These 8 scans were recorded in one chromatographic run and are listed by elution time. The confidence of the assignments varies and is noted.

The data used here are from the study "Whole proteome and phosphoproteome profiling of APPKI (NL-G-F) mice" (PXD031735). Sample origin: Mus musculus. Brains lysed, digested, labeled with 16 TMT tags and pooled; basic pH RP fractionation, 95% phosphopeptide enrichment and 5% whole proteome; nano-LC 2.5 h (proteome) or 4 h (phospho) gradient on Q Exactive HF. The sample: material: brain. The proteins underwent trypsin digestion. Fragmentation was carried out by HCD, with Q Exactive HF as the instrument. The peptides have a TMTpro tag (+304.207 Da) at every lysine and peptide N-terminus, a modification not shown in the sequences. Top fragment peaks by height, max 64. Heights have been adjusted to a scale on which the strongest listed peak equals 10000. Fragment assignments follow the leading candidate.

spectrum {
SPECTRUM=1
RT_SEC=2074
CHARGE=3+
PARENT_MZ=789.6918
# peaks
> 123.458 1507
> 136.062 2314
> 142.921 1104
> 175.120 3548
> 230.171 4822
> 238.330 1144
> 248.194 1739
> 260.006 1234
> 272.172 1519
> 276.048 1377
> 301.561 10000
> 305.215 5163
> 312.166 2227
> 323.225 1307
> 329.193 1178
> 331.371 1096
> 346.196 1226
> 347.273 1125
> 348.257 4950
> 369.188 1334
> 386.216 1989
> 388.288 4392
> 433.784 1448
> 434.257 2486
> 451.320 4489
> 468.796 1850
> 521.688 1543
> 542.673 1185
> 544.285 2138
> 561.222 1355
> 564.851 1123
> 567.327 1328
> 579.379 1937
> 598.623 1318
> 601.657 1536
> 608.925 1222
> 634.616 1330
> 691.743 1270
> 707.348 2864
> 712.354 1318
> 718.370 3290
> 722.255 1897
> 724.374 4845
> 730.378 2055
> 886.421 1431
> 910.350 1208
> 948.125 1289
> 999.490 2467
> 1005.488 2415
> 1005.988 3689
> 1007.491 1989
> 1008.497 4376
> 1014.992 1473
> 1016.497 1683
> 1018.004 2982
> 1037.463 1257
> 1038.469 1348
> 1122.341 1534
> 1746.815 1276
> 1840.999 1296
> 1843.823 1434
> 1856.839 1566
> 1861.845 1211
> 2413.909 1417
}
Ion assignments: 175.120 -> y1, 329.193 -> y3, 386.216 -> y4, 544.285 -> y6, 707.348 -> y7, 1037.463 -> y11, 434.257 -> b1, 433.784 -> b2^2, 312.166 -> y3-NH3, 369.188 -> y4-NH3, 305.215 -> whole tag, 1038.469 -> y11 iso1
Top candidate: EKS[Phospho]ES[Phospho]GGSEYGTGPGR via the M+1 peak, probability 80%; or EKSES[Phospho]GGS[Phospho]EYGTGPGR via the M+1 peak, probability 5%
The doubt is over which residue is modified.

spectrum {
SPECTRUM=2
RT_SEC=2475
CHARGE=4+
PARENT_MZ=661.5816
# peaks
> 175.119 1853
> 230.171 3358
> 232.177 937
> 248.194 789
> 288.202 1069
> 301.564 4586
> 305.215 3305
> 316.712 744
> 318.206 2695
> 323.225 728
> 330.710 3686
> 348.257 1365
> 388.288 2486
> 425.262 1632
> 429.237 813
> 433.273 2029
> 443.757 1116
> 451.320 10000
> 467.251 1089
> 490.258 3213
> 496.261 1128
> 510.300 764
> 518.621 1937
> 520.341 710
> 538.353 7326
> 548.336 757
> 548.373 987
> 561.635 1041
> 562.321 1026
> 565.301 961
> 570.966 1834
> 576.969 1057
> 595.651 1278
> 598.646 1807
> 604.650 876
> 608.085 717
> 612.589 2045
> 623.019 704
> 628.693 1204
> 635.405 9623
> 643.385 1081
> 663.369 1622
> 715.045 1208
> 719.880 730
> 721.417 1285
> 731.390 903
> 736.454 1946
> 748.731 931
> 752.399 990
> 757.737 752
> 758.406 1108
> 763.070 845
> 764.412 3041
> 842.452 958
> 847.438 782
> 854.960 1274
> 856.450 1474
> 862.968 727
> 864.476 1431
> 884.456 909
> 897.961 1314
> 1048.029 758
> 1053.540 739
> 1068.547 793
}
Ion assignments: 451.320 -> y1, 538.353 -> y2, 635.405 -> y3, 318.206 -> y3^2, 736.454 -> y4, 433.273 -> b1, 330.710 -> b3^2, 443.757 -> b5^2, 520.341 -> y2-H2O, 643.385 -> b3-NH3, 565.301 -> b8-H3PO4^2, 305.215 -> whole tag
Top candidate: QARPESSS[Phospho]RGGS[Phospho]LETPSK via the M+1 peak, probability 30%; or QARPESS[Phospho]SRGGS[Phospho]LETPSK via the M+1 peak, probability 15%; or QARPES[Phospho]SSRGGS[Phospho]LETPSK via the M+1 peak, probability 15%
The doubt is over which residue is modified.

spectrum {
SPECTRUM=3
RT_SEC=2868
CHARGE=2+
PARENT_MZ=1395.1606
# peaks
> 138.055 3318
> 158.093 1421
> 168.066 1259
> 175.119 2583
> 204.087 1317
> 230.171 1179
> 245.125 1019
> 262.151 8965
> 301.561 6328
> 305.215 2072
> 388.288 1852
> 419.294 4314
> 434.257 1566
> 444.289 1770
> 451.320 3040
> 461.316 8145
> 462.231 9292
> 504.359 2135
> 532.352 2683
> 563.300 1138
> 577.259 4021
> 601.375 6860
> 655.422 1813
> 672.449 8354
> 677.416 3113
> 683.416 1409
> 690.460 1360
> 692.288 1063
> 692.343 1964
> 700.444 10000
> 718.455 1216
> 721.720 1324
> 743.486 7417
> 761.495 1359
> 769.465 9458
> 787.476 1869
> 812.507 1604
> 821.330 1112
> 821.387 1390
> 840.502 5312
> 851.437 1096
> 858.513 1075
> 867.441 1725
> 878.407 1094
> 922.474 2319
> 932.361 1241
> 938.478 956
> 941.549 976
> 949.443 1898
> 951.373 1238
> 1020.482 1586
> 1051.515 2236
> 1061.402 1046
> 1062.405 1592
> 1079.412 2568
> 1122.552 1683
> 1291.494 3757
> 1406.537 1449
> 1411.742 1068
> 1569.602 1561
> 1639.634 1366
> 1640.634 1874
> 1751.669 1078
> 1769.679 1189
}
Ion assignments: 451.320 -> y1, 677.416 -> y3, 434.257 -> b1, 563.300 -> b2, 692.343 -> b3, 821.387 -> b4, 878.407 -> b5, 949.443 -> b6, 1020.482 -> b7, 1411.742 -> y11-H3PO4, 305.215 -> whole tag
Top candidate: EEEEGAAATSPPAEEAAS[Phospho]PEK via the M+1 peak, probability 85%

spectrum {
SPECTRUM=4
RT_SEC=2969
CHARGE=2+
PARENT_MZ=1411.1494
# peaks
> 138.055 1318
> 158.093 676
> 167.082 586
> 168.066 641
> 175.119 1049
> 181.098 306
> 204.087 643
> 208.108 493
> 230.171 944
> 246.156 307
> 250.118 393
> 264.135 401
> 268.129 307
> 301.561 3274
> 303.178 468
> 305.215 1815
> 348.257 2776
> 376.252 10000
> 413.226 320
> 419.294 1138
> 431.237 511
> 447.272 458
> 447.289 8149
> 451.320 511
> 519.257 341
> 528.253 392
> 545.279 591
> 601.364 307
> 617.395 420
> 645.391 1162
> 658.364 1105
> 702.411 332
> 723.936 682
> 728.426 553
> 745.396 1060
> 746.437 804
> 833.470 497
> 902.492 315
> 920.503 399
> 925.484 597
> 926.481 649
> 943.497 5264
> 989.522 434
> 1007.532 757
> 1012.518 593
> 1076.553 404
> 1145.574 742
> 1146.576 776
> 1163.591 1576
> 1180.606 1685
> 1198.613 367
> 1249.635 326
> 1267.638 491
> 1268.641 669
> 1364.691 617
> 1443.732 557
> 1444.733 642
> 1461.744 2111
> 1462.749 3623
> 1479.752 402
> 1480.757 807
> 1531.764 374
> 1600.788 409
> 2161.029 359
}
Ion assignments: 175.119 -> y1, 246.156 -> y2, 303.178 -> y3, 431.237 -> y4, 545.279 -> y5, 658.364 -> y6, 745.396 -> y7, 943.497 -> y9, 376.252 -> b1, 447.289 -> b2, 645.391 -> b4, 746.437 -> b5, 833.470 -> b6, 920.503 -> b7, 1007.532 -> b8, 158.093 -> y1-NH3, 413.226 -> y4-H2O, 528.253 -> y5-NH3, 925.484 -> y9-H2O, 1012.518 -> y10-H3PO4, 1180.606 -> y12-H3PO4, 1267.638 -> y13-H3PO4, 1364.691 -> y14-H3PO4, 1461.744 -> y15-H3PO4, 728.426 -> b5-H2O, 902.492 -> b7-H2O, 989.522 -> b8-H2O, 1076.553 -> b9-H2O, 1163.591 -> b10-H3PO4, 1444.733 -> b13-H3PO4, 348.257 -> a1, 419.294 -> a2, 617.395 -> a4, 305.215 -> whole tag, 926.481 -> y9-H2O iso1, 1268.641 -> y13-H3PO4 iso1, 1462.749 -> y15-H3PO4 iso1
Top candidate: AAPTTSSSSS[Phospho]PPSPAS[Phospho]PTSLNQGAR via the M+1 peak, probability 75%; or AAPTTSSSS[Phospho]SPPSPAS[Phospho]PTSLNQGAR via the M+1 peak, probability 20%
The doubt is over which residue is modified.

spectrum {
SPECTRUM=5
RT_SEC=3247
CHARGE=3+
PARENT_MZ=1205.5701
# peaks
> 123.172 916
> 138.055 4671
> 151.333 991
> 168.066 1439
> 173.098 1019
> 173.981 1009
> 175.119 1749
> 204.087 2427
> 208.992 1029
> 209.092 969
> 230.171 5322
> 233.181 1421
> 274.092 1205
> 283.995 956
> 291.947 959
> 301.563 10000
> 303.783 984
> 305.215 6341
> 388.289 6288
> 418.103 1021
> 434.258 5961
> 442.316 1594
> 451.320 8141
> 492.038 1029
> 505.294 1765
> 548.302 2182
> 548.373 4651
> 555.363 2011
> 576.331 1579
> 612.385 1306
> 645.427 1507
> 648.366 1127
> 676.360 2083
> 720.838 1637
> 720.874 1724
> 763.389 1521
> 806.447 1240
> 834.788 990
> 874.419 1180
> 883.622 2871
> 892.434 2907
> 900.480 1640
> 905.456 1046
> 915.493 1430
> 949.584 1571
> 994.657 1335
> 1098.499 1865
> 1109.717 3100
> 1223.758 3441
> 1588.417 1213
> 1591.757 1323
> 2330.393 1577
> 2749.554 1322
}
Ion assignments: 451.320 -> y1, 883.622 -> y2, 442.316 -> y2^2, 1109.717 -> y4, 555.363 -> y4^2, 1223.758 -> y5, 612.385 -> y5^2, 806.447 -> y9^2, 434.258 -> b1, 548.302 -> b2, 676.360 -> b3, 763.389 -> b4, 892.434 -> b5, 994.657 -> y3-H2O, 874.419 -> b5-H2O, 648.366 -> a3, 305.215 -> whole tag
Top candidate: ENQSEGKGS[Phospho]DS[Phospho]DSEGDNPEKK via the M+1 peak, probability 80%; or ENQSEGKGS[Phospho]DSDS[Phospho]EGDNPEKK via the M+1 peak, probability 5%; or ENQSEGKGSDS[Phospho]DS[Phospho]EGDNPEKK via the M+1 peak, probability 5%
The doubt is over which residue is modified.

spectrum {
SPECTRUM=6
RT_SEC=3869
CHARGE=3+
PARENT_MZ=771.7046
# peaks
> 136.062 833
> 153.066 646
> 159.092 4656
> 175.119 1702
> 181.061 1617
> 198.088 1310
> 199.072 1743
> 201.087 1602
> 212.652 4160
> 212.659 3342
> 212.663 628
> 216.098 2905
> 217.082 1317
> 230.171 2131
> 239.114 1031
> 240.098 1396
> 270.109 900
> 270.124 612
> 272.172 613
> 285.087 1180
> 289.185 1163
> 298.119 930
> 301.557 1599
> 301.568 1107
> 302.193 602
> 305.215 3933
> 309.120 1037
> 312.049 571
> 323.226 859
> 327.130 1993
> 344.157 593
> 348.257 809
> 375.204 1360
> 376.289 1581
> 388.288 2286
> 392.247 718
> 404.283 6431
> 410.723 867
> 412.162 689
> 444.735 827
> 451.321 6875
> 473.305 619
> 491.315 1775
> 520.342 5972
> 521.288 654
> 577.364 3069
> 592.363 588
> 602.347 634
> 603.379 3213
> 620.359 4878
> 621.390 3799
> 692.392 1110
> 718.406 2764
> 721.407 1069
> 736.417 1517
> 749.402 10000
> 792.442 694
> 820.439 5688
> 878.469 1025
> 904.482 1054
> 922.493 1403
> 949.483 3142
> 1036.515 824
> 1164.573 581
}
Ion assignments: 451.321 -> y1, 404.283 -> b1, 491.315 -> b2, 620.359 -> b3, 749.402 -> b4, 820.439 -> b5, 949.483 -> b6, 1036.515 -> b7, 1164.573 -> b8, 520.342 -> y2-H3PO4, 621.390 -> y3-H3PO4, 736.417 -> y4-H3PO4, 922.493 -> y5-H3PO4, 473.305 -> b2-H2O, 602.347 -> b3-H2O, 376.289 -> a1, 592.363 -> a3, 721.407 -> a4, 792.442 -> a5, 198.088 -> internal SQ-H2O, 199.072 -> internal SE-H2O, 201.087 -> internal EA, 216.098 -> internal SQ, 217.082 -> internal SE, 344.157 -> internal SQQ, 159.092 -> imm W, 305.215 -> whole tag
Top candidate: VSEEAESQQWDTS[Phospho]K via the M+1 peak, probability 98%

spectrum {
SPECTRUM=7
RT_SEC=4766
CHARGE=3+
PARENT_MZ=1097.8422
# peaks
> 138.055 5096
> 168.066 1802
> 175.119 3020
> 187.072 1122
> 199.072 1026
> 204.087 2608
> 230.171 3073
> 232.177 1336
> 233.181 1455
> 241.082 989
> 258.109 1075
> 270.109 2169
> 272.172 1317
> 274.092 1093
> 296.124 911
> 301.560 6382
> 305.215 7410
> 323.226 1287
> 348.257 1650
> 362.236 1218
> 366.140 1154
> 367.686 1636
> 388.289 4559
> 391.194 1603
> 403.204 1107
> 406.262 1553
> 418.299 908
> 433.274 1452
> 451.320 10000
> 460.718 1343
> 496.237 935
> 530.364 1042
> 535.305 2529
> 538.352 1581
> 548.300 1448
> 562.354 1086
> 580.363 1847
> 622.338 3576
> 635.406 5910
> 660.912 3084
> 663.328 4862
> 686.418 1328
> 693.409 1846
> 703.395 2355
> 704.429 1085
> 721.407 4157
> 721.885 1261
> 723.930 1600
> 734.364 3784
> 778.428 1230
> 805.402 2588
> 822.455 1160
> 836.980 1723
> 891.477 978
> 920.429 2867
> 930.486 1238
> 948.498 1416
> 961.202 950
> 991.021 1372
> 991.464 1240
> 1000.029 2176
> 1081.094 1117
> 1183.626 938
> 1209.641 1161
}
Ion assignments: 451.320 -> y1, 538.352 -> y2, 635.406 -> y3, 406.262 -> b1, 535.305 -> b2, 622.338 -> b3, 721.407 -> b4, 822.455 -> b5, 704.429 -> y4-H3PO4, 660.912 -> y7-H3PO4^2, 703.395 -> b4-H2O, 891.477 -> b6-H3PO4, 948.498 -> b7-H3PO4, 693.409 -> a4, 305.215 -> whole tag
Top candidate: TESVTS[Phospho]GPLS[Phospho]PEGS[Phospho]PSKS[Phospho]PSK, probability 85%; or TESVTS[Phospho]GPLS[Phospho]PEGS[Phospho]PS[Phospho]KSPSK, probability 10%
The doubt is over which residue is modified.

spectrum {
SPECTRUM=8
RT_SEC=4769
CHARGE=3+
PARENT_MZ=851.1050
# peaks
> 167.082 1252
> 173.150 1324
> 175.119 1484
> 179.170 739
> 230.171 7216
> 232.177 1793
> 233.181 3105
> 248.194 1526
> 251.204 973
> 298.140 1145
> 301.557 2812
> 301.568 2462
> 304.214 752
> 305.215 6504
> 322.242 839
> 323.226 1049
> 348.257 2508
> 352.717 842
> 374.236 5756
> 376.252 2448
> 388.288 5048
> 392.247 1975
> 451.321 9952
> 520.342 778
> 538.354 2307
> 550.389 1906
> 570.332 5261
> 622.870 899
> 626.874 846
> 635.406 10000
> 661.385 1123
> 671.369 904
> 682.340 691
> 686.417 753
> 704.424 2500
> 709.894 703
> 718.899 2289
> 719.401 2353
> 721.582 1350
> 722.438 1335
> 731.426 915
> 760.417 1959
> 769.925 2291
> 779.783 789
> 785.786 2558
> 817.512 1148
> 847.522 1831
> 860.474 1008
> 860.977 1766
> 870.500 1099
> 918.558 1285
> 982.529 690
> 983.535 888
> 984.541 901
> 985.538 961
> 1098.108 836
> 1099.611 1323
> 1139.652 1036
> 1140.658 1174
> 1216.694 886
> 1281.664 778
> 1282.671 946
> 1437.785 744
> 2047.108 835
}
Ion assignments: 451.321 -> y1, 538.354 -> y2, 635.406 -> y3, 376.252 -> b1, 1139.652 -> b5, 570.332 -> b5^2, 626.874 -> b6^2, 520.342 -> y2-H2O, 704.424 -> y4-H3PO4, 352.717 -> y4-H3PO4^2, 817.512 -> y5-H3PO4, 918.558 -> y6-H3PO4, 661.385 -> b7-H3PO4^2, 718.899 -> b8-H3PO4^2, 348.257 -> a1, 305.215 -> whole tag, 719.401 -> b8-H3PO4^2 iso1, 1140.658 -> b5 iso1
Top candidate: AKESDLS[Phospho]DTLS[Phospho]PSK via the M+1 peak, probability 95%